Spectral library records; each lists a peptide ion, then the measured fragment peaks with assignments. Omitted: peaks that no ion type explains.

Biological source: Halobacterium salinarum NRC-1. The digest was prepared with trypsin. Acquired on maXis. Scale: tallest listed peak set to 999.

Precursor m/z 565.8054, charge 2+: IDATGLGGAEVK
186.085 85 int GGA
229.119 858 b2
246.181 316 y2
285.154 143 int GLGG
299.169 145 int LGGA
300.158 390 b3
357.210 109 y3-H2O
383.190 156 b4-H2O
440.213 195 b5-H2O
446.262 167 y4
503.278 325 y5
560.303 616 y6
673.386 376 y7
685.355 92 b8
730.408 981 y8
831.460 581 y9
902.493 999 y10
999.501 96 y11-H2O
1017.506 292 y11
Probability: 99%